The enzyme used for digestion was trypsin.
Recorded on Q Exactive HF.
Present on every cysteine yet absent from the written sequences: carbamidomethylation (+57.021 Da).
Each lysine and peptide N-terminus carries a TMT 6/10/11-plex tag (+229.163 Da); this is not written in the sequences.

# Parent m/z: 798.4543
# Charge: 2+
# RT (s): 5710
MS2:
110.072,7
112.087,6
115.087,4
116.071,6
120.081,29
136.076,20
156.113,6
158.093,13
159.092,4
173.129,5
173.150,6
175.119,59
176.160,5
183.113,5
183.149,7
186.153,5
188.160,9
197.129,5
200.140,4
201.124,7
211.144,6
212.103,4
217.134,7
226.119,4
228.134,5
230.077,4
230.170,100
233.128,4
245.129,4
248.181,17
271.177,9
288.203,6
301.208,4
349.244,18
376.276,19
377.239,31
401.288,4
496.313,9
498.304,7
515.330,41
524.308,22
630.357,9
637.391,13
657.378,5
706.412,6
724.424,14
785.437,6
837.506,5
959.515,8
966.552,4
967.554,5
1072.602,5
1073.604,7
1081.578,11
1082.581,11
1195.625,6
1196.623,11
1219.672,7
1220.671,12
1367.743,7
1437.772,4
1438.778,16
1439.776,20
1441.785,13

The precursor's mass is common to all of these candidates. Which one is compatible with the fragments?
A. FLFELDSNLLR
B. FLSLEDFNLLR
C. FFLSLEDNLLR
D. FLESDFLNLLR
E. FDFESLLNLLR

C fits best.

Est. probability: 99%
Fragment annotation:
175.119	y(1)
288.203	y(2)
401.288	y(3)
515.330	y(4)
630.357	y(5)
959.515	y(8)
1072.602	y(9)
1219.672	y(10)
377.239	b(1)
524.308	b(2)
637.391	b(3)
724.424	b(4)
837.506	b(5)
966.552	b(6)
1081.578	b(7)
1195.625	b(8)
158.093	y(1)-NH3
271.177	y(2)-NH3
498.304	y(4)-NH3
706.412	b(4)-H2O
349.244	a(1)
496.313	a(2)
173.129	internal LS-CO
183.113	internal LS-H2O
200.140	internal NL-CO
201.124	internal LS
228.134	internal NL
230.077	internal DN
112.087	imm R-NH3
120.081	imm F
230.170	intact tag
967.554	b(6) isotope
1073.604	y(9) isotope
1082.581	b(7) isotope